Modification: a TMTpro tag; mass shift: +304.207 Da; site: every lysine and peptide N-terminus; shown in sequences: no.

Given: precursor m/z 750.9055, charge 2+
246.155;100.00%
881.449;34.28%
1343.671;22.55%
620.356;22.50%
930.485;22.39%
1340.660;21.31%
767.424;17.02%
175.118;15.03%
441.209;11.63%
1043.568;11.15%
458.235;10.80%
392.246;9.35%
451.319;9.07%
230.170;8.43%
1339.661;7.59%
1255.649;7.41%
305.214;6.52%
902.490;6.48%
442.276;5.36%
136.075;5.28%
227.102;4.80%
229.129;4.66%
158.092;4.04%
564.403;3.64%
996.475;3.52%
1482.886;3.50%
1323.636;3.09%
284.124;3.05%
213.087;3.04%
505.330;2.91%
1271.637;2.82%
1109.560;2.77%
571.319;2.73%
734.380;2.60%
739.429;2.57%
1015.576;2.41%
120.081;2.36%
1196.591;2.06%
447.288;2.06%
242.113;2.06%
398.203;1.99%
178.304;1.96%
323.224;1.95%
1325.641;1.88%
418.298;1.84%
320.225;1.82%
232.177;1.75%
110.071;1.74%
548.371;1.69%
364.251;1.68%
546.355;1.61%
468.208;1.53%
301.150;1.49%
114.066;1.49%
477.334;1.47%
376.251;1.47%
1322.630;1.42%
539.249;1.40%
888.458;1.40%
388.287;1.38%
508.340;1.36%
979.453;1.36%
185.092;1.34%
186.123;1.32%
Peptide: SLDFYIPDAR
Est. probability: 99%
Formula: C63[13C]7H106N14[15N]2O20; Explained intensity: 71%; Bond coverage: 8 of 9; Organism: Mus musculus; Neutral mass: 1499.796 Da; Termini: one end was not made by the enzyme
Assignments: {"246.16": "y(2)", "881.45": "y(7)", "620.36": "b(3)", "930.49": "b(5)", "767.42": "b(4)", "175.12": "y(1)", "441.21": "y(4)-NH3", "1043.57": "b(6)", "458.24": "y(4)", "392.25": "b(1)", "1255.65": "b(8)", "305.21": "intact tag", "902.49": "a(5)", "136.08": "immonium Y", "229.13": "y(2)-NH3", "158.09": "y(1)-NH3", "996.48": "y(8)", "284.12": "internal PDA", "213.09": "internal PD", "505.33": "b(2)", "1109.56": "y(9)", "571.32": "y(5)", "734.38": "y(6)", "739.43": "a(4)", "1015.58": "a(6)", "120.08": "immonium F", "364.25": "a(1)", "477.33": "a(2)", "539.25": "internal LDFY", "979.45": "y(8)-NH3", "185.09": "internal PD-CO"}

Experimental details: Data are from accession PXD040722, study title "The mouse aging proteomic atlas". Taxonomy: Mus musculus. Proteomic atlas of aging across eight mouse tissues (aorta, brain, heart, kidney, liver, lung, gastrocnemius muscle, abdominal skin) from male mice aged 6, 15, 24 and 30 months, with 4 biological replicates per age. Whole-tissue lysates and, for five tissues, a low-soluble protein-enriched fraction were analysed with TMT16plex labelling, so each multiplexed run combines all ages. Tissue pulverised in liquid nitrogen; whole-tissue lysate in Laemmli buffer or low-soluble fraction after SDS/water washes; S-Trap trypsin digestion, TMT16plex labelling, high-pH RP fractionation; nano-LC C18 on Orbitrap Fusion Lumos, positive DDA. Sample details: strain: C57BL/6J; genotype: wild type; mixed in run: ages 6, 15, 24 and 30 months. The protease used was trypsin. The instrument was Orbitrap Fusion Lumos.